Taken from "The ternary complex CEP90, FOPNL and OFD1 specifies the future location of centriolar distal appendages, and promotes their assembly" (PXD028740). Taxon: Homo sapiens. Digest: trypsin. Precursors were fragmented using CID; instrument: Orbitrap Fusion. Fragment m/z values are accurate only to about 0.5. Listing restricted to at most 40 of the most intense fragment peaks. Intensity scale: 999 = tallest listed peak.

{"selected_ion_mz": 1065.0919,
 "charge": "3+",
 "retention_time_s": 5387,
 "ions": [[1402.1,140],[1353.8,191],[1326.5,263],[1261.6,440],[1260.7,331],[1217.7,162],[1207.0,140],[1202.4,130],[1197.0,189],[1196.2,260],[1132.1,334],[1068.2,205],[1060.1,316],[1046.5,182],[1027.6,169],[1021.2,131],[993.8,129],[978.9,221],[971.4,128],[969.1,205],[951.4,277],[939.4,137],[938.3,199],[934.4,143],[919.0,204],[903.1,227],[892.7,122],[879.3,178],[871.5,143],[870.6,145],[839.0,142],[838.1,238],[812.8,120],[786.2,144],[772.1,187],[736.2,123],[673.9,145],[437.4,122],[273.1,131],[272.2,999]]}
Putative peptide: ENEN[Deamidated]GEEEEEEAEFGEEDLFHQQGDPR
Reliability: 0.35
Lower-ranked matches: ENENGEEEEEEAEFGEEDLFHQ[Deamidated]QGDPR [0.20]; ENENGEEEEEEAEFGEEDLFHQQ[Deamidated]GDPR [0.20]; EN[Deamidated]ENGEEEEEEAEFGEEDLFHQQGDPR [0.10]
The doubt is over which residue is modified.
Matched peaks for the first candidate: {"y2": 272.2, "y21 2+": 1260.7, "y20 2+": 1196.2, "y14 2+": 838.1, "y16 2+": 938.3, "y23 2+": 1353.8, "b7-NH3": 786.2, "y24-H2O 2+": 1402.1, "y12 2+": 736.2}